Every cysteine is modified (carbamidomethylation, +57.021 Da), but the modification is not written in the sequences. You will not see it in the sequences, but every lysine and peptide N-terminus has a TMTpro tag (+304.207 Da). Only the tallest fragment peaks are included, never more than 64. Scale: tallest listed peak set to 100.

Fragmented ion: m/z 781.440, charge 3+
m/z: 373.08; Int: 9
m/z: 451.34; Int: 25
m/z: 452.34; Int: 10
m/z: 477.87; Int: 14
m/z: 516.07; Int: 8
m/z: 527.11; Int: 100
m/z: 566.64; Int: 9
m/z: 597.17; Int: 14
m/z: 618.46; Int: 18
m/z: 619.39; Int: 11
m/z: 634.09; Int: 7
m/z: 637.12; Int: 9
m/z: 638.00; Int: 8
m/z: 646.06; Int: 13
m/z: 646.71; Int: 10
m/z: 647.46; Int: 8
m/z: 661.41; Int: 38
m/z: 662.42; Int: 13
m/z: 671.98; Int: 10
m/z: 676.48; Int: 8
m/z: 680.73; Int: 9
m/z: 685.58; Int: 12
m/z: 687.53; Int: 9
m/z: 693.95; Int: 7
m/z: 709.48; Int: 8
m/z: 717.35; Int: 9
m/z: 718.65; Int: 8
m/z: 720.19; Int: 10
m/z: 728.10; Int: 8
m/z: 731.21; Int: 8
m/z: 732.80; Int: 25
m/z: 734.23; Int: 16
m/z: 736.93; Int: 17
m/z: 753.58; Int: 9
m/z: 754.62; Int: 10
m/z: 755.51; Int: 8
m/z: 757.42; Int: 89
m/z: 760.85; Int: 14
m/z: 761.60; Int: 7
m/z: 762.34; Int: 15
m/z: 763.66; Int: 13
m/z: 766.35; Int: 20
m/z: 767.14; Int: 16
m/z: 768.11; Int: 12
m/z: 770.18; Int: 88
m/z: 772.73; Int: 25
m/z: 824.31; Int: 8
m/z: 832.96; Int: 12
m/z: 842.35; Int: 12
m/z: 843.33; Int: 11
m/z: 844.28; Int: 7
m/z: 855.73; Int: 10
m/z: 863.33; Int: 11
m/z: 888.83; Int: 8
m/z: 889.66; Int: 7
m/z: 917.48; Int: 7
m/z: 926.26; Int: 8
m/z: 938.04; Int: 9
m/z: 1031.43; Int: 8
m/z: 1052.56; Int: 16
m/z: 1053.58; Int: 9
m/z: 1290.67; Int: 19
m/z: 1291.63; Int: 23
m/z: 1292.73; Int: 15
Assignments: 451.34 y1, 452.34 y1 iso1, 527.11 y6++, 618.46 b3, 646.06 b10++, 647.46 y9-H2O++, 661.41 y3, 662.42 y3 iso1, 685.58 b11-H2O++, 736.93 y11-H3PO4++, 842.35 y4, 1052.56 y6, 1053.58 y6 iso1, 1290.67 b10
Suggested sequence: ISLPGQMTGTPIT(ph)PLK, probability 0.98
Intensity explained: 31%
Protein: Golgi reassembly-stacking protein 2 (Gorasp2, Q99JX3)
Location: 213-228
Residues the ladder does not order: I1-L3, P4-T10, P11-I12, P14-L15

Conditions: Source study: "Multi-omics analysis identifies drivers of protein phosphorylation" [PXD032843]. Source species: Mus musculus. Experimental condition: strain: Collaborative Cross strains (mixed in multiplex); material: kidney; treatment: fasted 6 hours; extract: Fe-NTA phosphopeptide enrichment; multiplexed samples: male and female mice of 58 Collaborative Cross strains plus pooled reference. The peptides result from digestion with Lys-C. The experiment used CID for fragmentation. Fragments were measured at unit resolution, so match them within 0.5 m/z.